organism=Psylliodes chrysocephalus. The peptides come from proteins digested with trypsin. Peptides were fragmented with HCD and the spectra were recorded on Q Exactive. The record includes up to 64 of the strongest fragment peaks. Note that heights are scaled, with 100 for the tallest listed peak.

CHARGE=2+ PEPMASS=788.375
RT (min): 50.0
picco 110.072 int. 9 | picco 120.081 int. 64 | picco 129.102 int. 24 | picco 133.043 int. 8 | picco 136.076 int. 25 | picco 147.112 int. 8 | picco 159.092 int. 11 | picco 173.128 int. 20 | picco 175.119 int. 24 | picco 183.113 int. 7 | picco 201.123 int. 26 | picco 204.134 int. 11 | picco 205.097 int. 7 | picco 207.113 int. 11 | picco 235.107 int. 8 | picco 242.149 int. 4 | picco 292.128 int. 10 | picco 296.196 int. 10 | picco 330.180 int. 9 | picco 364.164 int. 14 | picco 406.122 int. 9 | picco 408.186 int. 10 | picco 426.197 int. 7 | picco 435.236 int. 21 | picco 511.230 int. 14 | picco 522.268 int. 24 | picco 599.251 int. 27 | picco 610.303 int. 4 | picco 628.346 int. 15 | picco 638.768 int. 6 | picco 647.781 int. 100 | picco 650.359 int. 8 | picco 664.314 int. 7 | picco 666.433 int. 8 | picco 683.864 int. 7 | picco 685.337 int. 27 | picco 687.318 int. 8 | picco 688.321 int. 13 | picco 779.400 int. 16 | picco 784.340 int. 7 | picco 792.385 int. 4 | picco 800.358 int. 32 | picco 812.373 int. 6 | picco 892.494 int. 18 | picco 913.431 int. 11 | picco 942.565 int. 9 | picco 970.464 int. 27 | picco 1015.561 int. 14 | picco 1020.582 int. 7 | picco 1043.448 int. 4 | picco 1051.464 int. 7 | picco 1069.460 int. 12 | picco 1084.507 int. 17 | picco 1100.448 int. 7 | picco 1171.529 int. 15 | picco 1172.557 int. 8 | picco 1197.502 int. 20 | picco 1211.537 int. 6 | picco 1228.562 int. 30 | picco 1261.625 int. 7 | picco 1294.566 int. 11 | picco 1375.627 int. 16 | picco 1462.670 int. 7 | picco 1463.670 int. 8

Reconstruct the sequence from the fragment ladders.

For precursor m/z 788.375 and charge 2+: neutral mass 1574.735 Da.

y series, read from the C-terminus, beginning at water plus a proton (19.018):
y1 175.119: +156.101 = R
y3 435.236: +260.117 = a gap that could be L/I + M(+15.99), or P + Y
y4 522.268: +87.032 = S
y5 685.337: +163.069 = Y
y6 800.358: +115.021 = D
y8 970.464: +170.106 = a gap that could be A + V, or G + L/I
y9 1084.507: +114.043 = N
y10 1171.529: +87.022 = S
y11 1228.562: +57.033 = G
y12 1375.627: +147.065 = F
y13 1462.670: +87.043 = S
Last y ion to MH+: 113.07 = L/I

Result: LSFGSN<gap 170.106>DYS<gap 260.117>R, incomplete where a mass is shown. Mass does not tell L from I, so L stands for either.

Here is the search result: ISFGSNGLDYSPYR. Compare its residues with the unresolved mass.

GL accounts for the 170.106 gap (calc. 170.106).
PY accounts for the 260.117 gap (calc. 260.116).
The peptide's calculated mass is 1574.737 Da.

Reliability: confident
Ion assignments:
120.081: immonium F
136.076: immonium Y
173.128: a2+
175.119: y1+
183.113: b2-H2O+
201.123: b2+
205.097: internal FG
207.113: internal SF-CO
235.107: internal SF
292.128: internal SFG
330.180: b3-H2O+
435.236: y3+
522.268: y4+
685.337: y5+
688.321: y12++
800.358: y6+
970.464: y8+
1084.507: y9+
1171.529: y10+
1211.537: y11-NH3+
1228.562: y11+
1375.627: y12+
1462.670: y13+
1463.670: y13+ 13C